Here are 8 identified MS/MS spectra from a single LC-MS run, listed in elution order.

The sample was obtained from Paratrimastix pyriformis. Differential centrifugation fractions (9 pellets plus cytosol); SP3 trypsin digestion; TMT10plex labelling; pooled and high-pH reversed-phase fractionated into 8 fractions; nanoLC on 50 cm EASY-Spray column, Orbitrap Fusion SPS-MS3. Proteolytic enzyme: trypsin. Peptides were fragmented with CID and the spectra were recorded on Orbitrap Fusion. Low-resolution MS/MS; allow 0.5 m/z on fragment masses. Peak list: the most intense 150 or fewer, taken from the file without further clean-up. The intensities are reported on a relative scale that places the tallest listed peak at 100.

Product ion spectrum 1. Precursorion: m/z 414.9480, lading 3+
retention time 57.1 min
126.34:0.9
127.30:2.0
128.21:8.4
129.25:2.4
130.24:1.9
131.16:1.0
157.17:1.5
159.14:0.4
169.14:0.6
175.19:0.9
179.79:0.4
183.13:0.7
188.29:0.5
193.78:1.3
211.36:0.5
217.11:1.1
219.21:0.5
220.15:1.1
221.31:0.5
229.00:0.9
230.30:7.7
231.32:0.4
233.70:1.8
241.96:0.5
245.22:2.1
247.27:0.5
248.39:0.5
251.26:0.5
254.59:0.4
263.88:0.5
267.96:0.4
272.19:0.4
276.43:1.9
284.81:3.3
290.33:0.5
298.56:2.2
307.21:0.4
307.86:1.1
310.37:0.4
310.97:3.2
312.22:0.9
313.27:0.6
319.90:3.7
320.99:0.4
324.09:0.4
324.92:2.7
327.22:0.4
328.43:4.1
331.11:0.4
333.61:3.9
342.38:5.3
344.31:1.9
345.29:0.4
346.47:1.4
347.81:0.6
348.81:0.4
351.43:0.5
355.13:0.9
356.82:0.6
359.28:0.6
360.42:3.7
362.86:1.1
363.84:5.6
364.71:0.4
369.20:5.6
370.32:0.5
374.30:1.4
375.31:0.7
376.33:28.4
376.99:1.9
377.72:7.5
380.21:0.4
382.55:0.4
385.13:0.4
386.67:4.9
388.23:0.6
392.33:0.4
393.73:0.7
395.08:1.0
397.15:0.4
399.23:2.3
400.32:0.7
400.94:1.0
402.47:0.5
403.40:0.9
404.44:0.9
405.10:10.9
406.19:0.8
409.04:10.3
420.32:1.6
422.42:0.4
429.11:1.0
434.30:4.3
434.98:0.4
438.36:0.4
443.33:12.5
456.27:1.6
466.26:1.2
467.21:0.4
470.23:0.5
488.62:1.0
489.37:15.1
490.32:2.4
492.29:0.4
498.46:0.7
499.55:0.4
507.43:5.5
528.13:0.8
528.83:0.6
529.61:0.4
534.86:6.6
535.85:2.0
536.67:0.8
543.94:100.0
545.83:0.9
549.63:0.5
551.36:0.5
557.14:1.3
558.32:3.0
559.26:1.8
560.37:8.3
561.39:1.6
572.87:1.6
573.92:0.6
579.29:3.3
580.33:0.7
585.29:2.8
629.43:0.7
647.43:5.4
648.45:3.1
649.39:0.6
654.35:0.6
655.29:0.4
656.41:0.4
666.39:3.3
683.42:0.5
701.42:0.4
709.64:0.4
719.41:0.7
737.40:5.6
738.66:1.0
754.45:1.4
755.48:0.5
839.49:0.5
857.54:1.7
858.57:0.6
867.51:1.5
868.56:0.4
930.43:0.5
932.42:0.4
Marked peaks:
ion	m/z
y1 +K(tmt)	376.33
y2 +I	489.37
y2++	245.22
y3 +A	560.37
y4 +S	647.43
b4++	342.38
b5++ +A	377.72
b6++ +I	434.30
b3-NH3	579.29
b4-NH3	666.39
parent-H2O+++	409.04
y2 isotope	490.32
y3 isotope	561.39
b3-NH3 isotope	580.33
Ranked matches:
  (tmt)-RPLSAIK(tmt) (prob. 0.99)

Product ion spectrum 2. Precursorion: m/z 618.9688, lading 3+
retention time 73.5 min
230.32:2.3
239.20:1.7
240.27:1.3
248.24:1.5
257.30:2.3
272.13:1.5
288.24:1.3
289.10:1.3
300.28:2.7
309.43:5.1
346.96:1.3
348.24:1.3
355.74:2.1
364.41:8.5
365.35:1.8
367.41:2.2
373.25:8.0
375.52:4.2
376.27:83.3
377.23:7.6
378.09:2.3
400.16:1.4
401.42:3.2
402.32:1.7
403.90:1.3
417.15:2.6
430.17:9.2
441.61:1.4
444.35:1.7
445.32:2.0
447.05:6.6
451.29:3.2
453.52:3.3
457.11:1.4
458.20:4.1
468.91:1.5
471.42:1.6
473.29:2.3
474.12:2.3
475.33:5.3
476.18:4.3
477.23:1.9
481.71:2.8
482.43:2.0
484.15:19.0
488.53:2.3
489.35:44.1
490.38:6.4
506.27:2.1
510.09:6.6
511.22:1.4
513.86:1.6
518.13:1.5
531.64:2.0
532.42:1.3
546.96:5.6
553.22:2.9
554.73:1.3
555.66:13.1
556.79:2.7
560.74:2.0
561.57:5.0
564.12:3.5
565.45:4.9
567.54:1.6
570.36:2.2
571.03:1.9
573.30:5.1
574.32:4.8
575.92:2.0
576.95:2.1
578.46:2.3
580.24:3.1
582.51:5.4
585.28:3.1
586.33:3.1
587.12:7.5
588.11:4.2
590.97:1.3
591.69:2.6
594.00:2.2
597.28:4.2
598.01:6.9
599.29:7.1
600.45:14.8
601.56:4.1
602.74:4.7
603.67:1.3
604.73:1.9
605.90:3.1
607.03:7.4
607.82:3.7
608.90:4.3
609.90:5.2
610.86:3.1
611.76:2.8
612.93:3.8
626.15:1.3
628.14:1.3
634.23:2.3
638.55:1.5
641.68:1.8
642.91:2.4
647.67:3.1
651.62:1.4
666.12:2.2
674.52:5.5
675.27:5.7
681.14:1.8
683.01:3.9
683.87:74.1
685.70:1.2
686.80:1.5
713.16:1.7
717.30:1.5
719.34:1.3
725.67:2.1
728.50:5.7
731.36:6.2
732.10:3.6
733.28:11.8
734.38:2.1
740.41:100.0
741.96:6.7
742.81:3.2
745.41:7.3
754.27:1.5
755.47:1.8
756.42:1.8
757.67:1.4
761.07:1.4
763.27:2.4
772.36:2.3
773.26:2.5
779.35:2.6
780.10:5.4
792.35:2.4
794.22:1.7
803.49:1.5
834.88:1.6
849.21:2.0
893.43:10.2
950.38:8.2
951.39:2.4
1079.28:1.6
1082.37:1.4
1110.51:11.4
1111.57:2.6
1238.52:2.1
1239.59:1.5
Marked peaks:
ion	m/z
y1 +K(tmt)	376.27
y2 +L	489.35
y4 +QQ	745.41
y6++ +GC(cam)	481.71
b2 +(tmt)-DI	458.20
b3 +D	573.30
b4 +C(cam)	733.28
b5 +C(cam)	893.43
b6 +G	950.38
b7 +C(cam)	1110.51
b7++	555.66
b8 +Q	1238.52
b9++ +Q	683.87
b10++ +L	740.41
y3-NH3	600.45
y4-H2O++	364.41
a2	430.17
y1 isotope	377.23
y2 isotope	490.38
y3-NH3 isotope	601.56
b4 isotope	734.38
b6 isotope	951.39
b7 isotope	1111.57
b8 isotope	1239.59
Ranked matches:
  (tmt)-DIDC(cam)C(cam)GC(cam)QQLK(tmt) (prob. 0.99)

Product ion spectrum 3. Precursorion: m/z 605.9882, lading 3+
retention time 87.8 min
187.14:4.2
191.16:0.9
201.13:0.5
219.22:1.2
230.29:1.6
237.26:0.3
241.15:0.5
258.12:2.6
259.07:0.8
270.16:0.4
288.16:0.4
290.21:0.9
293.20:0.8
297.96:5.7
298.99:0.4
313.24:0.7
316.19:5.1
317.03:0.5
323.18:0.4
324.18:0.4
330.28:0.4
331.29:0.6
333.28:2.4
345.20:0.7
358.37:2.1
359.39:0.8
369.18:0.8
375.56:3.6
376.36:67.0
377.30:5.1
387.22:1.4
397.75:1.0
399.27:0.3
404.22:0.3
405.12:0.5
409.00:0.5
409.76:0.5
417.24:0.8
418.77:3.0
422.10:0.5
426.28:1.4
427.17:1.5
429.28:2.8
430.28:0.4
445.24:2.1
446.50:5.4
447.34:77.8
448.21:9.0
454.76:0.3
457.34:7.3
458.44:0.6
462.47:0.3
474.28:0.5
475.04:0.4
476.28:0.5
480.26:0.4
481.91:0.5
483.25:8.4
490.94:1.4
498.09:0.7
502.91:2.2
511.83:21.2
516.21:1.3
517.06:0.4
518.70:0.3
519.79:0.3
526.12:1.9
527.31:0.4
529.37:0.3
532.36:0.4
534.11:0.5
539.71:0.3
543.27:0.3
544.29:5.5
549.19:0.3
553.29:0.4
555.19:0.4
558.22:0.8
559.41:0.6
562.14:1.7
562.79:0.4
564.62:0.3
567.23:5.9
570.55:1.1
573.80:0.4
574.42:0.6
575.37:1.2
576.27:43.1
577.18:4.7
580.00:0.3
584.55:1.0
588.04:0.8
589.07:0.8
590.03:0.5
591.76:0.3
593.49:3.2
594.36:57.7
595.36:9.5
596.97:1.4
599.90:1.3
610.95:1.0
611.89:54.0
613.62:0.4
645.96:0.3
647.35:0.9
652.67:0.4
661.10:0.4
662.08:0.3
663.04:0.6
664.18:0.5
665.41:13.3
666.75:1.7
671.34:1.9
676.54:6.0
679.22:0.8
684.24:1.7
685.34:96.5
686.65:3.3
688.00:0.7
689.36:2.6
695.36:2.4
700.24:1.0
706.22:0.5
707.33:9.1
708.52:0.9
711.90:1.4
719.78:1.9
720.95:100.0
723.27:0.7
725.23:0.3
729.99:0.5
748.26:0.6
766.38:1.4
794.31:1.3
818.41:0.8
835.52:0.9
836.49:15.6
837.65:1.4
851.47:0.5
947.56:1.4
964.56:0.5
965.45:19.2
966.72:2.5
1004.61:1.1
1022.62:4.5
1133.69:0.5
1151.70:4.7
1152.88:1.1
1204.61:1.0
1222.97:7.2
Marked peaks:
ion	m/z
y1 +K(tmt)	376.36
y2 +A	447.34
y3 +F	594.36
y3++	297.96
y4 +A	665.41
y4++	333.28
b2 +(tmt)-QV	457.34
b3 +S	544.29
b4 +Y	707.33
b5 +E	836.49
b5++	418.77
b6 +E	965.45
b6++	483.25
b7 +G	1022.62
b7++	511.83
b8 +E	1151.70
b8++	576.27
b9++ +A	611.89
b10++ +F	685.34
b11++ +A	720.95
b4-H2O	689.36
b7-H2O++	502.91
b8-H2O++	567.23
b10-H2O++	676.54
y1 isotope	377.30
y2 isotope	448.21
b2 isotope	458.44
y3 isotope	595.36
b4 isotope	708.52
b5 isotope	837.65
b8 isotope	1152.88
Ranked matches:
  (tmt)-QVSYEEGEAFAK(tmt) (prob. 0.99)

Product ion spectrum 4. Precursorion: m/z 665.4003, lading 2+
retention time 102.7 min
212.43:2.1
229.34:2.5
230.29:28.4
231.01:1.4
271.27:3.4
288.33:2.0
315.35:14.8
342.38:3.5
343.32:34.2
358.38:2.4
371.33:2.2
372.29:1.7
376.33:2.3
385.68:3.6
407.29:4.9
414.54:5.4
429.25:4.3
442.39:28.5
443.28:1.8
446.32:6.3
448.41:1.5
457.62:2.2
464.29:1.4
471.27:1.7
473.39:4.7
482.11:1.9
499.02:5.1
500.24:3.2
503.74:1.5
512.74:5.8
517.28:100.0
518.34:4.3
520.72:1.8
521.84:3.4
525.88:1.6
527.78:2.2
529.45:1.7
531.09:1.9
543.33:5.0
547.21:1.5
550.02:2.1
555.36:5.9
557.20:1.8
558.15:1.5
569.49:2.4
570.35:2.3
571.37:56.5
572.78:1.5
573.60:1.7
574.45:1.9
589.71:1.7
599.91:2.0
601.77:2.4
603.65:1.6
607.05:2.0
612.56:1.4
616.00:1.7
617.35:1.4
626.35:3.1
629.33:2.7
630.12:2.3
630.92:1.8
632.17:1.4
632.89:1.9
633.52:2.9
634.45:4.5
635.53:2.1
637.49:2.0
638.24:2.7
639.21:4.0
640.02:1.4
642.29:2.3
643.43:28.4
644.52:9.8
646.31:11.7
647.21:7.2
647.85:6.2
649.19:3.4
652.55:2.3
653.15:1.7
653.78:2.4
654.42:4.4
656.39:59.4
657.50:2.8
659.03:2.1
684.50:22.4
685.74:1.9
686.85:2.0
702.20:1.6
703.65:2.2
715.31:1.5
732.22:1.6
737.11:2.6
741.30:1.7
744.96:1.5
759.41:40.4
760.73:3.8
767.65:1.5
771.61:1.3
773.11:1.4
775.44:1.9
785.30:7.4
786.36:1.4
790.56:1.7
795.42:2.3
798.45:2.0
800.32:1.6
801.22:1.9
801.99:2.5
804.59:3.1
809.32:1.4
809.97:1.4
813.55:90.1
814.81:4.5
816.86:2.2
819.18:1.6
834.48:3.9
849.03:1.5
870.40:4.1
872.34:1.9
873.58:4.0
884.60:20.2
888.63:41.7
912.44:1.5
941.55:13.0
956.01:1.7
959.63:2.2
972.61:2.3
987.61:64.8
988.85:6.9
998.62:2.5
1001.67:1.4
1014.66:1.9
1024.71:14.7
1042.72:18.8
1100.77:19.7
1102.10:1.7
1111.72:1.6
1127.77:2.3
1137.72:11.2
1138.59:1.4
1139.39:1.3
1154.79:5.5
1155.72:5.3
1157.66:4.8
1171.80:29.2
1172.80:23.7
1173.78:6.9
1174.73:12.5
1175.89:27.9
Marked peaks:
ion	m/z
y4	446.32
y5 +A	517.28
y6 +E	646.31
y7 +L	759.41
y8 +E	888.63
y9 +V	987.61
b1 +(tmt)-L	343.32
b2 +V	442.39
b3 +E	571.37
b4 +L	684.50
b5 +E	813.55
b6 +A	884.60
b7 +G	941.55
b8 +T	1042.72
y2-NH3	271.27
y4-NH3	429.25
y6-NH3	629.33
b8-H2O	1024.71
b9-H2O	1137.72
a1	315.35
a3	543.33
a9	1127.77
parent-H2O++	656.39
b2 isotope	443.28
y5 isotope	518.34
b9-H2O isotope	1138.59
Ranked matches:
  (tmt)-LVELEAGTIR (prob. 0.99)

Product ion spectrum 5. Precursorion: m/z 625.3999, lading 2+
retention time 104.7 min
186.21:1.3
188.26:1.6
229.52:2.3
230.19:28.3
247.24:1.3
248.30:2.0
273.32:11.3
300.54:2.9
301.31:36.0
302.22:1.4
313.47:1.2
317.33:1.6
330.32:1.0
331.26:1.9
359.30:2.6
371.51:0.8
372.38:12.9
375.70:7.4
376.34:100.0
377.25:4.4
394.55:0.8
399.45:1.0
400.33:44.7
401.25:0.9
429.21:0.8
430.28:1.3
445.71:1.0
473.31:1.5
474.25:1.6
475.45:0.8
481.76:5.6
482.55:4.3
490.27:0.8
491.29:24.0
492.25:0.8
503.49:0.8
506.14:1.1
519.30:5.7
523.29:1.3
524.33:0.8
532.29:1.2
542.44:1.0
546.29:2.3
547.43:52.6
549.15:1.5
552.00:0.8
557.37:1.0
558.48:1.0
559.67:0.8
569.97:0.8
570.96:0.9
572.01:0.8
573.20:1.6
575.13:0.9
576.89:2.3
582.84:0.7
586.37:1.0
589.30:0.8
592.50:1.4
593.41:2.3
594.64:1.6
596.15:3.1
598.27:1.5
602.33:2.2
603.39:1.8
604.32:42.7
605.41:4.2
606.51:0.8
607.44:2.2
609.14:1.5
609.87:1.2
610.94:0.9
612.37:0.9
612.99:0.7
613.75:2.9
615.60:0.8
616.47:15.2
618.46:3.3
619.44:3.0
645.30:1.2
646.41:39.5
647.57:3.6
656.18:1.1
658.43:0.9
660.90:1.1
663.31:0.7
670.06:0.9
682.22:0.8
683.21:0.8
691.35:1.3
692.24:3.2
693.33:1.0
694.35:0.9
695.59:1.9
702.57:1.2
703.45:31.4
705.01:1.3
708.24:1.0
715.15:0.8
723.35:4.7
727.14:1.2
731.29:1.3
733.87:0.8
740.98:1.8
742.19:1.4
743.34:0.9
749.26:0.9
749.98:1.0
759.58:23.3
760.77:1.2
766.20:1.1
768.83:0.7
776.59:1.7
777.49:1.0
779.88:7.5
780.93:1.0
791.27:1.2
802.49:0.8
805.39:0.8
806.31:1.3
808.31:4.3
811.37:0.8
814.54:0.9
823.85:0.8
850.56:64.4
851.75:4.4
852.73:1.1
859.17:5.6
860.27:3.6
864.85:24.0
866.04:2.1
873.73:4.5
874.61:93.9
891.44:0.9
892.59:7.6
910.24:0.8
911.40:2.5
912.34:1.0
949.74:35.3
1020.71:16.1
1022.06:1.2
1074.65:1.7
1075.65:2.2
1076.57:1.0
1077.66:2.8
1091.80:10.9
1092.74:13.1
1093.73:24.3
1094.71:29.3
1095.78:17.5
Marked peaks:
ion	m/z
y1 +K(tmt)	376.34
y2 +D	491.29
y3 +I	604.32
y4 +V	703.45
y5 +F	850.56
y6 +V	949.74
b1 +(tmt)-A	301.31
b2 +V	400.33
b3 +F	547.43
b4 +V	646.41
b5 +I	759.58
b6 +D	874.61
y1-NH3	359.30
a1	273.32
a2	372.38
a4	618.46
parent-H2O++	616.47
y1 isotope	377.25
b2 isotope	401.25
y2 isotope	492.25
y3 isotope	605.41
b4 isotope	647.57
b5 isotope	760.77
y5 isotope	851.75
Ranked matches:
  (tmt)-AVFVIDK(tmt) (prob. 0.99)

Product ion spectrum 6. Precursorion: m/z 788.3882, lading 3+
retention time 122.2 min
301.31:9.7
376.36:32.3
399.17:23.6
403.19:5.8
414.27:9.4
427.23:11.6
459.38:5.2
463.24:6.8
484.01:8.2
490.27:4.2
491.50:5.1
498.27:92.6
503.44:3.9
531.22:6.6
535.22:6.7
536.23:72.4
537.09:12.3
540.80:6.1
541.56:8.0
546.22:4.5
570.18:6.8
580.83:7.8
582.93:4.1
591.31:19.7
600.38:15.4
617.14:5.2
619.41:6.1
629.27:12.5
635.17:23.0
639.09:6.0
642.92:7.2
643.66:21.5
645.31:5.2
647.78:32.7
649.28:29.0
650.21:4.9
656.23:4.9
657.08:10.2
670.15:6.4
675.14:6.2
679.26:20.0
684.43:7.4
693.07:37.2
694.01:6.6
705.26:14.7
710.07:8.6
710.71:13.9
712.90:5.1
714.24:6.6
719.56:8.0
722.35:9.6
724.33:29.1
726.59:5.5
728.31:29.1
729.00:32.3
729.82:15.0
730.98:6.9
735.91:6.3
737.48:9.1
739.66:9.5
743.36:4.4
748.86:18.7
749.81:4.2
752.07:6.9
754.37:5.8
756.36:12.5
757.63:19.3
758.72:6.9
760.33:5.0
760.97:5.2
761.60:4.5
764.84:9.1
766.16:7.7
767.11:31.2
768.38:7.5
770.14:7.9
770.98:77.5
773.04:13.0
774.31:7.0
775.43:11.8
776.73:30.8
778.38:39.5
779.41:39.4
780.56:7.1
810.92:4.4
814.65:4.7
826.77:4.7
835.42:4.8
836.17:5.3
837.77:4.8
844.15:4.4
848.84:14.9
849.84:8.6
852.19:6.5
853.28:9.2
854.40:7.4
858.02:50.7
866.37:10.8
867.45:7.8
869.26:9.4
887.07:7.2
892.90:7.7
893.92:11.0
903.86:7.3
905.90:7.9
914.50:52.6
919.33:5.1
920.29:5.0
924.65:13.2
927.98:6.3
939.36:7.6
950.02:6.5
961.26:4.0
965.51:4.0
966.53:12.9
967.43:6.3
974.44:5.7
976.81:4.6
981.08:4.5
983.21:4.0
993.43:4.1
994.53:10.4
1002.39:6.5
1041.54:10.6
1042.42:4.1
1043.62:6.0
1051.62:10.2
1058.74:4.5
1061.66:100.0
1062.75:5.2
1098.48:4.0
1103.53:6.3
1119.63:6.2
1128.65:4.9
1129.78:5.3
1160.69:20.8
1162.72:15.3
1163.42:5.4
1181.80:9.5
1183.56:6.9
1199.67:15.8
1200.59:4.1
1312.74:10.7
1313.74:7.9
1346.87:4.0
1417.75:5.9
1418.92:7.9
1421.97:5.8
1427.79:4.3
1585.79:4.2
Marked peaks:
ion	m/z
y1 +K(tmt)	376.36
y2 +C(cam)	536.23
y3 +L	649.28
y4 +E	778.38
y7 +DSA	1051.62
y8++ +I	582.93
b4	754.37
b5 +D	869.26
b7 +GD	1041.54
b8 +G	1098.48
b9 +T	1199.67
b9++	600.38
b10 +I	1312.74
b10++	657.08
b12++ +DS	757.63
b13 +A	1585.79
b14++ +E	858.02
b15++ +L	914.50
b16++ +C(cam)	994.53
b9-H2O++	591.31
b10-H2O++	647.78
b11-H2O++	705.26
b12-H2O++	748.86
b14-H2O++	848.84
a1	301.31
y2 isotope	537.09
y3 isotope	650.21
b7 isotope	1042.42
b9 isotope	1200.59
b10 isotope	1313.74
Ranked matches:
  (tmt)-VYDFDGDGTIDSAELC(cam)K(tmt) (prob. 0.90)

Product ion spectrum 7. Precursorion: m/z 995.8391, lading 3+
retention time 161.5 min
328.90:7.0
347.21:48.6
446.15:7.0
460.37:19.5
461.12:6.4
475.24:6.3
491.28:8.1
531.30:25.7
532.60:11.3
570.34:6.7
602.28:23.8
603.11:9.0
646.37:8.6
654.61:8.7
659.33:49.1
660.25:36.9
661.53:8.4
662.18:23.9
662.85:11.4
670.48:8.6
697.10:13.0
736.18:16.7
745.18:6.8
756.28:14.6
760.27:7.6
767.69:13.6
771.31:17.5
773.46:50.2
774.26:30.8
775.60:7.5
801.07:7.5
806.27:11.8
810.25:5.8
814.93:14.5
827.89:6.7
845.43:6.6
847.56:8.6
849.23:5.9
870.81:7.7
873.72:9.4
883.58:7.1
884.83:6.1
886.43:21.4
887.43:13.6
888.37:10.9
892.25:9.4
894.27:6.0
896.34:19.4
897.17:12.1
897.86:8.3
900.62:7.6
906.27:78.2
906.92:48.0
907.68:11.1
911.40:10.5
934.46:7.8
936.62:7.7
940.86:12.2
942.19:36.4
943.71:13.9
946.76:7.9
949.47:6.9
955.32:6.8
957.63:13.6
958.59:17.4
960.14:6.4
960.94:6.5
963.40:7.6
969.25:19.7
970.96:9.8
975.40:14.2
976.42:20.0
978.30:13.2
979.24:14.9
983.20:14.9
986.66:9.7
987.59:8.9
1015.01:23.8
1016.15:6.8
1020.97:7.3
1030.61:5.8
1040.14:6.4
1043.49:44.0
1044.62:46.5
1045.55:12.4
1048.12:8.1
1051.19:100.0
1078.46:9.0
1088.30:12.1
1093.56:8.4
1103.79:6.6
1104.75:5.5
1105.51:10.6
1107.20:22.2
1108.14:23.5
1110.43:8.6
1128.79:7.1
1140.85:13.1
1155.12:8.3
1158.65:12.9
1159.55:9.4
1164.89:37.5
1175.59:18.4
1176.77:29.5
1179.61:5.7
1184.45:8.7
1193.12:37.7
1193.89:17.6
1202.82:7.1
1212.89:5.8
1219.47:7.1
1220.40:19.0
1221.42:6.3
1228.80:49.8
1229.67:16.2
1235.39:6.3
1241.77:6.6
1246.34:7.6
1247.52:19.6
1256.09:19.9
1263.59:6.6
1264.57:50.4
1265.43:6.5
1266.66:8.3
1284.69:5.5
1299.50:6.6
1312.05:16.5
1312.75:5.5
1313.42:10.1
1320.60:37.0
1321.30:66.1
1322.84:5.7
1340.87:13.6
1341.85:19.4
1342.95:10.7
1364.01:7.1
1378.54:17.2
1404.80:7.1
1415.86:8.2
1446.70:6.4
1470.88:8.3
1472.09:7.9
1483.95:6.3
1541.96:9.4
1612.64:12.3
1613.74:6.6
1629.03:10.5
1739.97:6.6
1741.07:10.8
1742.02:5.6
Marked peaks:
ion	m/z
y3 +DGR	347.21
y4 +I	460.37
y5 +A	531.30
y6 +A	602.28
y7 +G	659.33
y8 +N	773.46
y9 +L	886.43
y10 +A	957.63
y12 +AM(ox)	1175.59
b3 +(tmt)-GFG	491.28
b7	1043.49
b9 +PT	1241.77
b14	1739.97
b15++ +A	906.27
b17++ +AM(ox)	1015.01
b19++ +AL	1107.20
b23++	1263.59
b24++ +I	1320.60
b20-H2O++	1155.12
y6 isotope	603.11
y8 isotope	774.26
y9 isotope	887.43
Ranked matches:
  (tmt)-GFGYIEFPTVEAAQAAM(ox)ALNGAAIDGR (prob. 0.99)

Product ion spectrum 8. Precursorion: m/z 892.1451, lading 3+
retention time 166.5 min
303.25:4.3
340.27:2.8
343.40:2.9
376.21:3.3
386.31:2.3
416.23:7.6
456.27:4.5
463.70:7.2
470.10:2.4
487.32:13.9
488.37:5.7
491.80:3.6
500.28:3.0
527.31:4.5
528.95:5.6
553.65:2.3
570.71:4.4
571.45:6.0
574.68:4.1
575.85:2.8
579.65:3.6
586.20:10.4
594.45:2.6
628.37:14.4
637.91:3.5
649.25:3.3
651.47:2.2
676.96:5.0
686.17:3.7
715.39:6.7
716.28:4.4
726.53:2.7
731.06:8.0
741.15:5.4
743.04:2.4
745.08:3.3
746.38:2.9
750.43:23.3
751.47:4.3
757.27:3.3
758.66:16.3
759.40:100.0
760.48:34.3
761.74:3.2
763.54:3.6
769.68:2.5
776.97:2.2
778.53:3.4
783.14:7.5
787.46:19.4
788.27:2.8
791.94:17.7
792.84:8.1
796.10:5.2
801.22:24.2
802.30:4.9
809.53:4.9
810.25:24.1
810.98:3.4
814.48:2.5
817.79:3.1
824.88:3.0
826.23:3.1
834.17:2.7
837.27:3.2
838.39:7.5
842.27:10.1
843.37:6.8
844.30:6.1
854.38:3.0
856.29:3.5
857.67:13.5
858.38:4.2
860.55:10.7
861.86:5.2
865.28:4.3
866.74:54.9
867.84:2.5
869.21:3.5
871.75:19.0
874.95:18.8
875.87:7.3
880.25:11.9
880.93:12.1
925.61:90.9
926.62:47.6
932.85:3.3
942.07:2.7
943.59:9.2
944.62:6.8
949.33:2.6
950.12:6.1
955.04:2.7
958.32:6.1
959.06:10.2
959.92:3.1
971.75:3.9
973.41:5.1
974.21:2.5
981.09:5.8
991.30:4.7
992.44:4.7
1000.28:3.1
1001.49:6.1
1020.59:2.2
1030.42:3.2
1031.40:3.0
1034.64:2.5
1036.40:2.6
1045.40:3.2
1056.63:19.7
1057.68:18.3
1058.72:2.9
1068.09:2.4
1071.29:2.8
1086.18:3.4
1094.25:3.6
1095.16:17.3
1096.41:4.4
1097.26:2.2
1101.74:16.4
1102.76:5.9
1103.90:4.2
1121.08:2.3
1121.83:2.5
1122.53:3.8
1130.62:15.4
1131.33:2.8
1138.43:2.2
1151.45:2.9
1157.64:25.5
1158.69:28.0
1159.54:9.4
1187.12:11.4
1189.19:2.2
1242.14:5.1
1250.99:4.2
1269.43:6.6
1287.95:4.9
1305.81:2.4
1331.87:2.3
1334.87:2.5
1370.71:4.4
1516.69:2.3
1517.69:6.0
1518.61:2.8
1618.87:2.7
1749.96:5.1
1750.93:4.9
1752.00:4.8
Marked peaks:
ion	m/z
y2 +QR	303.25
y3 +L	416.23
y4 +A	487.32
y6 +EV	715.39
y8 +PL	925.61
y9 +M	1056.63
y10 +T	1157.64
y14++	787.46
y16++ +GT	866.74
b2 +(tmt)-LL	456.27
b3 +A	527.31
b7	943.59
b9 +GT	1101.74
b10 +G	1158.69
b12 +PD	1370.71
b14 +FT	1618.87
b14++	810.25
b15 +M	1749.96
b21++	1187.12
y16-H2O++	857.67
b14-H2O++	801.22
b4 or b11++	628.37
y4 isotope	488.37
y8 isotope	926.62
b7 isotope	944.62
b9 isotope	1102.76
b10 isotope	1159.54
b15 isotope	1750.93
Ranked matches:
  (tmt)-LLATMPSGTGPDFTMPLEVALQR (prob. 0.99)